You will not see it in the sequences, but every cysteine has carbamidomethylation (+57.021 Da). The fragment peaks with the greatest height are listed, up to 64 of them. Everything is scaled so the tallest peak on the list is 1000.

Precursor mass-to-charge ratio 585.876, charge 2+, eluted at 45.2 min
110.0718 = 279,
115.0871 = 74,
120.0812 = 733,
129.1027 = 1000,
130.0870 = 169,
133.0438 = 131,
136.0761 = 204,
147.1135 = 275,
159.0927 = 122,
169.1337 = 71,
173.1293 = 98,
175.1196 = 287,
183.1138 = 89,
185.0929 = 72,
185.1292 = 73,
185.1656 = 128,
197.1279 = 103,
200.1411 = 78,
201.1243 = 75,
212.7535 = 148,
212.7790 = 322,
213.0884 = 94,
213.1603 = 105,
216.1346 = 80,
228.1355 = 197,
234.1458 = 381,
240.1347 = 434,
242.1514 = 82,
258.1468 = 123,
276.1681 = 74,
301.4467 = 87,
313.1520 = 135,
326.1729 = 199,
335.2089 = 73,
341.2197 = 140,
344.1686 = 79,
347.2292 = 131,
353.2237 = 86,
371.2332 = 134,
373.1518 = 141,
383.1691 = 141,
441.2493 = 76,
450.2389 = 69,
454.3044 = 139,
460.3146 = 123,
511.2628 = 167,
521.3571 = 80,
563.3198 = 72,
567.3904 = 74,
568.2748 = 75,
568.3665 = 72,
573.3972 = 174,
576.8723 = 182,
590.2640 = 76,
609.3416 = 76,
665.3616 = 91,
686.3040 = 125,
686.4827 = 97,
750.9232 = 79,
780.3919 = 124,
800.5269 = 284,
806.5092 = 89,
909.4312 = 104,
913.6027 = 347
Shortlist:
1. EKLNIILISK (99%)
Elemental formula: C54H99N13O15
Matched intensity: 44%
Bonds covered: 9 of 9
Ions assigned:
m/z 129.1027: y1-H2O
m/z 240.1347: b2-H2O
m/z 234.1458: y2
m/z 913.6027: y8
m/z 800.5269: y7
m/z 147.1135: y1
m/z 576.8723: precursor-H2O 2+
m/z 573.3972: y5
m/z 130.0870: y1-NH3
m/z 341.2197: internal-LNI
m/z 454.3044: internal-LNII
m/z 371.2332: b3
m/z 347.2292: y3
m/z 258.1468: b2
m/z 460.3146: y4
m/z 686.4827: y6
m/z 806.5092: b7-H2O
m/z 353.2237: b3-H2O
m/z 216.1346: y2-H2O
m/z 521.3571: y9 2+

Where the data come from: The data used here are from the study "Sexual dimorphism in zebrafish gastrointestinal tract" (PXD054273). The sample was obtained from Danio rerio. Cleavage enzyme: trypsin. Recorded with HCD fragmentation (instrument: Q Exactive HF).